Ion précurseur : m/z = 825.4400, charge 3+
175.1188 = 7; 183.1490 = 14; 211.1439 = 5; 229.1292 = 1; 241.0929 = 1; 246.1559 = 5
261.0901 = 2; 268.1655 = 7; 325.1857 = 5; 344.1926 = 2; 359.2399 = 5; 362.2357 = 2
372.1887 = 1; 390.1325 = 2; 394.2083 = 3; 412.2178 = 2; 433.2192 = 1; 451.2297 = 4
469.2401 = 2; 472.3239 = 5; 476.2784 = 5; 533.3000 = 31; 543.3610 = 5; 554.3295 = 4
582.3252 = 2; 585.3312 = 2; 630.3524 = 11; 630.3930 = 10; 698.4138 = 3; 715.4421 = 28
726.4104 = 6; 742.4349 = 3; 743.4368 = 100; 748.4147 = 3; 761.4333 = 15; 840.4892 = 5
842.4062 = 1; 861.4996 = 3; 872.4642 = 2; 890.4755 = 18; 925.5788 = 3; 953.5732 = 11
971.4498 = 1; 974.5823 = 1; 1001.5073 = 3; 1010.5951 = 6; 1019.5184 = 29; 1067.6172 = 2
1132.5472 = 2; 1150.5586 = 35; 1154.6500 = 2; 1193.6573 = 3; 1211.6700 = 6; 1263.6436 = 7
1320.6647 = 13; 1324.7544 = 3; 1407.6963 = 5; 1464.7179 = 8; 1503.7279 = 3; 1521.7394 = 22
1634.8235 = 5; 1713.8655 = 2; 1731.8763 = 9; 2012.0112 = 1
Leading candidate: [+304.2071]-GNGPLPLGGSGLMEEMSALLAR [very strong, 99%]
Mods: a TMTpro tag on the N-terminus
Share of listed intensity explained: 93%
Bonds covered: 21 of 21
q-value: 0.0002
Protein match: ENAH, actin regulator (Enah, A0A8I6GMP8)
Species: Rattus norvegicus
Residues the ladder does not order: none
What each peak is: 175.1188 -> y1+, 246.1559 -> y2+, 359.2399 -> y3+, 472.3239 -> y4+, 543.3610 -> y5+, 630.3930 -> y6+, 761.4333 -> y7+, 890.4755 -> y8+, 1019.5184 -> y9+, 1150.5586 -> y10+, 1263.6436 -> y11+, 1320.6647 -> y12+, 1407.6963 -> y13+, 1464.7179 -> y14+, 1521.7394 -> y15+, 1634.8235 -> y16+, 1731.8763 -> y17+, 362.2357 -> b1+, 476.2784 -> b2+, 533.3000 -> b3+, 630.3524 -> b4+, 743.4368 -> b5+, 840.4892 -> b6+, 953.5732 -> b7+, 1010.5951 -> b8+, 1067.6172 -> b9+, 1154.6500 -> b10+, 1211.6700 -> b11+, 1324.7544 -> b12+, 1713.8655 -> b15+, 229.1292 -> y2-NH3+, 872.4642 -> y8-H2O+, 1001.5073 -> y9-H2O+, 1132.5472 -> y10-H2O+, 1503.7279 -> y15-H2O+, 726.4104 -> b5-NH3+, 1193.6573 -> b11-H2O+, 715.4421 -> a5+, 925.5788 -> a7+, 183.1490 -> internal-PL-CO, 211.1439 -> internal-PL, 261.0901 -> internal-ME, 268.1655 -> internal-GPL, 325.1857 -> internal-PLGG, 390.1325 -> internal-MEE, 412.2178 -> internal-PLGGS, 469.2401 -> internal-PLGGSG

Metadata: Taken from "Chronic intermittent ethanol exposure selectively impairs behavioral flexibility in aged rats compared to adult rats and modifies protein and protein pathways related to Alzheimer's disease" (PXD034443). The sample under study is from Rattus norvegicus. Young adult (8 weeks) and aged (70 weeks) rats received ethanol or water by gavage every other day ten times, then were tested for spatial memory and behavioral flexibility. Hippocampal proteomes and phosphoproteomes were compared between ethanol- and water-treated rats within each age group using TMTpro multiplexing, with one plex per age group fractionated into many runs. Sample conditions: material: hippocampus; time: aged (70 weeks old at start); tmt mix: ethanol gavage and water gavage rats; fraction: 11. Protein digestion was performed with trypsin. Spectra from Q Exactive HF.